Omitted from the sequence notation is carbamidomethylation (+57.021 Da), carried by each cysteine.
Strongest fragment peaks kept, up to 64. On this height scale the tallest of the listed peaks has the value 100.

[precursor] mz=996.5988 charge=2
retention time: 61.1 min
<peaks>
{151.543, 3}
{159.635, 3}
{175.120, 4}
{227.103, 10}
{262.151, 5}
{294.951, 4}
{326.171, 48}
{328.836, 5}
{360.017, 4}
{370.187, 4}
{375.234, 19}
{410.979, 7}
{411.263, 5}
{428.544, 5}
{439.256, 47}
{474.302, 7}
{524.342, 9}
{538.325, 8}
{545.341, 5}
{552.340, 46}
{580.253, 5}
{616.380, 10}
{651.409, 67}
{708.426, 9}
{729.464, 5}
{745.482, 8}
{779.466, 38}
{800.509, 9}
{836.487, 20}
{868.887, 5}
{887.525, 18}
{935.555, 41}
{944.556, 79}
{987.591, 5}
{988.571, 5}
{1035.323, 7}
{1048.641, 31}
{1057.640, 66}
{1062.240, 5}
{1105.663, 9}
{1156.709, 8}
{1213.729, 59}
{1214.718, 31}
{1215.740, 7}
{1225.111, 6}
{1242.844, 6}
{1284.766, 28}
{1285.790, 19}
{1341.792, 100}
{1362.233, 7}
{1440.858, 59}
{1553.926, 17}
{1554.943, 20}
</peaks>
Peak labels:
175.120 y1 +R
262.151 y2 +S
375.234 y3 +L
474.302 y4 +V
545.341 y5 +A
616.380 y6 +A
729.464 y7 +L
800.509 y8 +A
887.525 y9 +S
944.556 y10 +G
1057.640 y11 +L
1156.709 y12 +V
1213.729 y13 +G
1284.766 y14 +A
1341.792 y15 +G
1440.858 y16 +V
1553.926 y17 +I
227.103 b2 +PE
326.171 b3 +V
439.256 b4 +I
552.340 b5 +I
651.409 b6 +V
708.426 b7 +G
779.466 b8 +A
836.487 b9 +G
935.555 b10 +V
1048.641 b11 +L
1105.663 b12 +G
411.263 a4
524.342 a5
987.591 prec-18^2+
Call: PEVIIVGAGVLGSALAAVLSR 99%
PTMs: none
Molecular formula: C90H158N24O26
Calculated mass: 1991.1779 Da
Precursor mass error: +2.6 ppm
Protein match: Squalene monooxygenase (SQLE, Q14534)
Location: 124-144
Observed mass: 1991.183 Da
Order not fixed by the main ion series: P1-E2

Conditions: Sample: Homo sapiens. The experiment used HCD for fragmentation.